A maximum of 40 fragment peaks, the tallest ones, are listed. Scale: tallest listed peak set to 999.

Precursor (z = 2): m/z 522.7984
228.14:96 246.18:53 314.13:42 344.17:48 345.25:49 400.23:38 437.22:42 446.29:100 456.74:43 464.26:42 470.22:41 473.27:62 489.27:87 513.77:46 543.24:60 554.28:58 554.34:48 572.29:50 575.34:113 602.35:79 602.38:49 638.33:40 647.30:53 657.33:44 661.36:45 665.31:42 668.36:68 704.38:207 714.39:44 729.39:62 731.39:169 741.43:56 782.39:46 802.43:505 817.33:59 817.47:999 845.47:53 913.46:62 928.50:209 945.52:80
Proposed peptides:
* VQLEETVVK	almost certain, 99%
PTMs: none; Monoisotopic mass: 1043.5863 Da; Precursor error: -3.9 ppm; Bonds covered: 7 of 8; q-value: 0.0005; Neutral mass: 1043.582 Da
Labelled peaks: y_7+ (817.47); y_8-NH3+ (928.50); y_6+ (704.38); y_5+ (575.34); y_4+ (446.29); b_2+ (228.14); y_8+ (945.52); y_8++ (473.27); y_2+ (246.18); y_3+ (345.25); b_7-NH3+ (782.39); y_8-H2O++ (464.26); y_7-H2O++ (400.23)
Probable co-eluting peptide: LQAEIDNIK (2+, m/z 522.29): y_4+ (489.27); y_5+ (602.35); y_6+ (731.39); y_7+ (802.43)

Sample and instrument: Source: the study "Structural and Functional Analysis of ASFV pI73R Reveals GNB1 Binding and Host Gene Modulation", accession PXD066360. Sample organism: Sus scrofa domesticus. Sample conditions: strain: WSL (wild boar lung cell line); material: cells; genotype: overexpression of ASFV pI73R-GFP. Digest: trypsin. Spectra from timsTOF Pro.